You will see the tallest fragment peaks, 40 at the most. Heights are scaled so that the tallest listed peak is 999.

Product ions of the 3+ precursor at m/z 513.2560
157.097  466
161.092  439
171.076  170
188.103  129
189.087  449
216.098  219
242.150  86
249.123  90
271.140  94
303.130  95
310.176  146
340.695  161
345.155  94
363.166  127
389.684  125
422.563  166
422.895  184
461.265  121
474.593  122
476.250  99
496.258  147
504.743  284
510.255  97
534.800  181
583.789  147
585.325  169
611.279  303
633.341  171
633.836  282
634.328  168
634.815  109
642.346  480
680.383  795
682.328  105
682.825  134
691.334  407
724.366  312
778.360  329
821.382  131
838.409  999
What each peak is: y6 (778.360), y6²⁺ (389.684), y8²⁺ (510.255), y9²⁺ (583.789), y11²⁺ (691.334), b2 (157.097), b3 (271.140), y6-H3PO4 (680.383), y6-H3PO4²⁺ (340.695), y8-H3PO4²⁺ (461.265), y9-H3PO4²⁺ (534.800), y10-H3PO4²⁺ (585.325), y11-H3PO4²⁺ (642.346), y11-H2O²⁺ (682.328), y11-NH3²⁺ (682.825), internal-NT-CO (188.103), internal-NT (216.098), internal-LQ (242.150), internal-TF (249.123), internal-NTF-H2O (345.155), internal-NTF (363.166), internal-NTFL (476.250)
Ranking:
1) GVNTFLQPS(+79.97)PNRK [0.90]
PTMs: phosphorylation on S9 | Molecular formula: C64H105N20O22P | Monoisotopic mass: 1536.7450 Da | Mass error: +0.8 ppm | Matched intensity: 50% | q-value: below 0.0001 | Neutral mass: 1536.746 Da | Residues whose order the peaks leave open: G1-V2, L6-Q7, P8-K13
Probably co-isolated: STNLDWYK (2+), giving b2 (189.087), b3 (303.130), y2 (310.176), y3 (496.258), y4 (611.279), y5 (724.366), y6 (838.409)

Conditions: The sample was taken from Arabidopsis thaliana. Experimental condition: strain: Col-0; genotype: wild type; material: root; treatment: abscisic acid (ABA); dose: 50 µM; time: 0 min; extract: phosphopeptide enrichment (HAMMOC). Protein cleavage by trypsin. Acquisition details: instrument Q Exactive, fragmentation HCD.